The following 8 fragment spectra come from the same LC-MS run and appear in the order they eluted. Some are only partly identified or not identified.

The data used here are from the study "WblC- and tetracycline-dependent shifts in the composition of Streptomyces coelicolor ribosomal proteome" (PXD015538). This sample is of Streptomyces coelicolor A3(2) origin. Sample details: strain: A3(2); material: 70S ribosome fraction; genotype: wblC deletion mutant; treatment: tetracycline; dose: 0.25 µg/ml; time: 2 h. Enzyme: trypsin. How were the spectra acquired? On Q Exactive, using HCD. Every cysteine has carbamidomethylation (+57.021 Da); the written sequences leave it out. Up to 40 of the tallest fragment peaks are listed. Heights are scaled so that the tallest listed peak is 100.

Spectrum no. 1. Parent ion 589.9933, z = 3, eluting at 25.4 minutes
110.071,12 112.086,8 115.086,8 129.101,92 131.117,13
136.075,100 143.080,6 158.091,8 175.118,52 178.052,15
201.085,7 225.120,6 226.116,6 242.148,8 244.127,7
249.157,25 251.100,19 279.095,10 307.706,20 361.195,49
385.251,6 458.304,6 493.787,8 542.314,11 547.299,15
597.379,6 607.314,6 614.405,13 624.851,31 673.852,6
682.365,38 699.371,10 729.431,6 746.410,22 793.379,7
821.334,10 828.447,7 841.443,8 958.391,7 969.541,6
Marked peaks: 112.086 imm. R-NH3, 136.075 imm. Y, 158.091 y1-NH3, 175.118 y1, 244.127 internal-KD, 249.157 a2, 251.100 internal-DY-CO, 279.095 internal-DY, 307.706 y5++, 493.787 y8++, 597.379 y5-NH3, 614.405 y5, 624.851 y10++, 673.852 y11-NH3++, 682.365 y11++, 729.431 y6, 746.410 y12++, 841.443 y7-NH3, 969.541 y8-NH3
Peptide call: LYKDYVKEDVAIRR
Confidence: secure

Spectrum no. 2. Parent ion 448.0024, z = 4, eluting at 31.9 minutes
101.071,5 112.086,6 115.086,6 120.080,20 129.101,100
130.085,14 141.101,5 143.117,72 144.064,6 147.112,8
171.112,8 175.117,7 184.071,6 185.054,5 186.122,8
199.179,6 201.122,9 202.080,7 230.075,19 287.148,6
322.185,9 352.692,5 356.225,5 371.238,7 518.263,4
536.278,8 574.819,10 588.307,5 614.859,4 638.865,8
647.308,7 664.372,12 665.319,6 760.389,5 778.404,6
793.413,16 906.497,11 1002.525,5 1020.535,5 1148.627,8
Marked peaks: 112.086 imm. R-NH3, 120.080 imm. F, 129.101 y1-H2O, 130.085 y1-NH3, 143.117 a2, 147.112 y1, 171.112 b2, 186.122 internal-KG, 202.080 internal-ND-CO, 230.075 internal-ND, 356.225 internal-IKGG, 371.238 internal-KGGK, 518.263 internal-FRVD, 574.819 y10++, 638.865 y11++, 664.372 y5, 793.413 y6, 906.497 y7, 1148.627 y10
Peptide call: AVNDIKGGKIEFRVDK
Confidence: probable

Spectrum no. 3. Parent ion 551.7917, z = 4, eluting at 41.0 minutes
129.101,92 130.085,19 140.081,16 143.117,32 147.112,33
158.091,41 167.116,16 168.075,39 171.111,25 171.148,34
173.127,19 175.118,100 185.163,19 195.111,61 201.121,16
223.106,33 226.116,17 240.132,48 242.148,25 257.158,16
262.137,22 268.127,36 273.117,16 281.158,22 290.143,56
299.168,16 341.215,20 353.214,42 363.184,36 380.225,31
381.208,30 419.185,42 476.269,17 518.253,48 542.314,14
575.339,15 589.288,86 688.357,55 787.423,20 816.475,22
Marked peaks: 143.117 internal-GL-CO, 158.091 a2, 168.075 b2-H2O, 171.111 internal-GL, 173.127 internal-TV-CO, 175.118 y1, 201.121 internal-TV, 273.117 y2-NH3, 281.158 b3-H2O, 290.143 y2, 299.168 b3, 380.225 b4-H2O, 381.208 b4-NH3, 419.185 y3, 518.253 y4, 589.288 y5, 688.357 y6, 787.423 y7
Peptide call: QGLVVSDKM[Oxidation]DKTVVVAVEDR
Confidence: probable

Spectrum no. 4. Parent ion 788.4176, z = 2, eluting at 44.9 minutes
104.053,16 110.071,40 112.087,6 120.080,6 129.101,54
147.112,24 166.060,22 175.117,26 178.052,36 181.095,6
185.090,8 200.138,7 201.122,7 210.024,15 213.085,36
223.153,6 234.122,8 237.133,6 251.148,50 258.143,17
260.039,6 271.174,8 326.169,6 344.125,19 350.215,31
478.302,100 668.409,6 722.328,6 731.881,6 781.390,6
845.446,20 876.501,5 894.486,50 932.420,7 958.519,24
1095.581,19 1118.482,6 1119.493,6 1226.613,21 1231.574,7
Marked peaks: 104.053 imm. M, 110.071 imm. H, 112.087 imm. R-NH3, 175.117 y1, 223.153 a2, 251.148 b2, 350.215 b3, 731.881 y13++, 845.446 y8, 958.519 y9, 1095.581 y10, 1226.613 y11
Peptide call: IHVMHLTENVGLGR
Confidence: secure

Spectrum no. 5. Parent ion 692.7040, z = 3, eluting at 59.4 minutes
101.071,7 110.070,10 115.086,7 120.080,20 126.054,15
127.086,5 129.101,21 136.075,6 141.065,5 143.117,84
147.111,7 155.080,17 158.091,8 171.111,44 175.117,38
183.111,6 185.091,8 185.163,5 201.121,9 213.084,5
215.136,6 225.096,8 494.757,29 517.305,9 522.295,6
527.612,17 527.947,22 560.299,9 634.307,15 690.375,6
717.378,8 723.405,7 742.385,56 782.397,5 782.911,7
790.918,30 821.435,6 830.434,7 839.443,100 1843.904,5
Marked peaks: 127.086 internal-PG-CO, 143.117 a2, 155.080 internal-PG, 158.091 y1-NH3, 171.111 b2, 175.117 y1, 185.091 internal-DP-CO, 213.084 internal-DP, 494.757 y9++, 517.305 y5, 690.375 b7, 717.378 y7, 742.385 y14++, 782.397 y15-NH3++, 790.918 y15++, 830.434 y16-H2O++, 839.443 y16++
Peptide call: AVIDPPPGLIDDRAEIASAR
Confidence: probable

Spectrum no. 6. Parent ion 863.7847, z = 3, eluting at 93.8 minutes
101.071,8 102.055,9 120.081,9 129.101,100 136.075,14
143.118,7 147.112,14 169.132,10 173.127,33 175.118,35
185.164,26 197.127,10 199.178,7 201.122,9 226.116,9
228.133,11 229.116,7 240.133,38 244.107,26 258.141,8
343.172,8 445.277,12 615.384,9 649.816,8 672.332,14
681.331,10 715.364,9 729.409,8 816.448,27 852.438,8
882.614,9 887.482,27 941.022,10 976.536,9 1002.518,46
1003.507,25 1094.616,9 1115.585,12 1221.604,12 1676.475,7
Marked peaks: 102.055 a1, 129.101 y1-H2O, 147.112 y1, 228.133 internal-GLG, 240.133 b2-H2O, 258.141 b2, 445.277 y5, 615.384 y7, 672.332 b11-H2O++, 681.331 b11++, 729.409 y8, 816.448 y9, 887.482 y10, 1002.518 y11, 1115.585 y12
Peptide call: EKTM[Oxidation]TERLLNELLDASNGLGAAVK
Confidence: probable

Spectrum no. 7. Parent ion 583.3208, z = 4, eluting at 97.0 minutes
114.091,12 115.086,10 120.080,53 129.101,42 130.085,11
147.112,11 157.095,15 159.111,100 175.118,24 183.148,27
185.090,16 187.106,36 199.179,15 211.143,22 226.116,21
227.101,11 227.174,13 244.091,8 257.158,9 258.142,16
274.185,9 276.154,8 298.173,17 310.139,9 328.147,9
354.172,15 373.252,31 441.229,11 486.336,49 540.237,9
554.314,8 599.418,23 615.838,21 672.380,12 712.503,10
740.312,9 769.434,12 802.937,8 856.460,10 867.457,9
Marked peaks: 120.080 imm. F, 129.101 y1-H2O, 130.085 y1-NH3, 147.112 y1, 159.111 a2, 187.106 b2, 258.142 y2-H2O, 276.154 y2, 298.173 internal-SPL, 615.838 y12++, 672.380 y13++, 802.937 y15++, 867.457 y16++
Peptide call: SVSPLIENFLSVVRDGGGKVEK
Confidence: probable

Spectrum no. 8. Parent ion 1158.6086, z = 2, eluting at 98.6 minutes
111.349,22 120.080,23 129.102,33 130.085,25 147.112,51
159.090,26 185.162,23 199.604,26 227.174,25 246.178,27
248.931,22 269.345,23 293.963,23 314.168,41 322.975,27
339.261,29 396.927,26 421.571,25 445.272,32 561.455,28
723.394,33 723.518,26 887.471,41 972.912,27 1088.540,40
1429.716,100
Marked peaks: 129.102 y1-H2O, 130.085 y1-NH3, 147.112 y1, 246.178 y2, 445.272 y5, 1088.540 b9, 1429.716 b12
Peptide call: TMTERLLNELLDASNGLGAAVK
Confidence: uncertain